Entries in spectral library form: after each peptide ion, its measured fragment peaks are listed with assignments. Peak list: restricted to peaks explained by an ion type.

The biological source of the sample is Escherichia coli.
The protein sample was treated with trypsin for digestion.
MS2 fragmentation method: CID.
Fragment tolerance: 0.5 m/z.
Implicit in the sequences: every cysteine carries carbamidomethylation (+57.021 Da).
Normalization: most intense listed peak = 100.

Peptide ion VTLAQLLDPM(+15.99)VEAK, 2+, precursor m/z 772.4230
513.2 = 12 b5
626.4 = 33 b6
690.3 = 61 y6
691.4 = 17 y6 iso1
721.4 = 22 b7-H2O
739.4 = 42 b7
740.5 = 19 b7 iso1
763.6 = 61 prec-H2O^2
805.4 = 100 y7
806.4 = 22 y7 iso1
854.4 = 41 b8
855.5 = 10 b8 iso1
918.4 = 79 y8
919.4 = 33 y8 iso1
1031.5 = 34 y9
1032.6 = 18 y9 iso1
1159.7 = 16 y10
1197.6 = 11 b11
1326.7 = 17 b12
Confidence in the match: 0.99

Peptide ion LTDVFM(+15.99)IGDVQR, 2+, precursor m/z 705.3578
303.2 = 14 y2
312.2 = 9 b3-H2O
330.1 = 12 b3
401.2 = 11 a4
402.3 = 20 y3
429.2 = 16 b4
517.3 = 31 y4
558.4 = 5 b5-H2O
574.2 = 100 y5
575.2 = 17 y5 iso1
576.2 = 19 b5
598.3 = 9 y10^2
648.7 = 6 y11^2
687.3 = 58 y6
688.3 = 21 y6 iso1
696.6 = 37 prec-H2O^2
723.3 = 19 b6
808.4 = 7 a7
818.4 = 14 b7-H2O
834.4 = 49 y7
835.5 = 14 y7 iso1
836.4 = 37 b7
837.4 = 14 b7 iso1
875.4 = 7 b8-H2O
893.4 = 14 b8
894.4 = 8 b8 iso1
981.5 = 86 y8
982.5 = 28 y8 iso1
1008.5 = 8 b9
1080.6 = 14 y9
1081.5 = 7 y9 iso1
1107.5 = 15 b10
1108.4 = 10 b10 iso1
1195.6 = 17 y10
1196.5 = 5 y10 iso1
1235.6 = 18 b11
1236.5 = 10 b11 iso1
Confidence in the match: 0.99